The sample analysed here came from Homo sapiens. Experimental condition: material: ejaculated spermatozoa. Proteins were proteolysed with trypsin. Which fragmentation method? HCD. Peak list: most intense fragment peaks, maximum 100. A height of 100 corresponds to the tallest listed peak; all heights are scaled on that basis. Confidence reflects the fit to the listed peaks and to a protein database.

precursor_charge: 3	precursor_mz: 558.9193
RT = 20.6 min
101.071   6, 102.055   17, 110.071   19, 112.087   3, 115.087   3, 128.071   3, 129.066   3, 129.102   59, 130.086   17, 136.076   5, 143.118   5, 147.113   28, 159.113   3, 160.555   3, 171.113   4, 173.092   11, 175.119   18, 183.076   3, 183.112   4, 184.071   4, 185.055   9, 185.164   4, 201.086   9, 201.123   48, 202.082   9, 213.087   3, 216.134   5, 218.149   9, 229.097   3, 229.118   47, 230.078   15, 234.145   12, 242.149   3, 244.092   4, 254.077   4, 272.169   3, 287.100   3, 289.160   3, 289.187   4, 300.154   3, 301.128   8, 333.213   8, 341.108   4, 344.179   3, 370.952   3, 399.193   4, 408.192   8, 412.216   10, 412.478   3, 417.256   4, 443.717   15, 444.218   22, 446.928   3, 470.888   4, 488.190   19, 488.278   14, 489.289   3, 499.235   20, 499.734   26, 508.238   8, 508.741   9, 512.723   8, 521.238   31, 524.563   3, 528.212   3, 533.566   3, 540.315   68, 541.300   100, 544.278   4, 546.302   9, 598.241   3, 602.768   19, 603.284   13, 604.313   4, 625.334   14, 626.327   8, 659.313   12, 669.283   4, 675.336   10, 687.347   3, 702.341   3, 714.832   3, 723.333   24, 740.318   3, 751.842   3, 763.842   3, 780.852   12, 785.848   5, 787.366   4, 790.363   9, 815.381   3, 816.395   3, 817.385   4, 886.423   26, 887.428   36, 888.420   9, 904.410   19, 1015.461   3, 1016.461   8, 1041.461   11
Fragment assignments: y1 175.119; y2 289.160; y3 417.256; y4 546.302; y5 675.336; y6 790.363; y7 904.410; y8 1041.461; y8(2+) 521.238; y9(2+) 602.768; y10(2+) 659.313; y12(2+) 723.333; y13(2+) 780.852; b2 230.078; b3 287.100; y8-NH3(2+) 512.723; y12-NH3(2+) 714.832; b4-NH3 341.108; a2 202.082; int GAL 242.149; int DGA 244.092; imm(E) 102.055; imm(H) 110.071; imm(R-NH3) 112.087; imm(Y) 136.076
Assignment: NDGALYHNN[Deamidated]EEKNR (highly likely) or NDGALYHN[Deamidated]NEEKNR (less likely)
The peaks do not settle the modification site.
Calculated mass: 1673.7394 Da | Intensity explained: 24% | Species: Homo sapiens | Observed mass: 1673.736 Da | Stretches of unproven order: none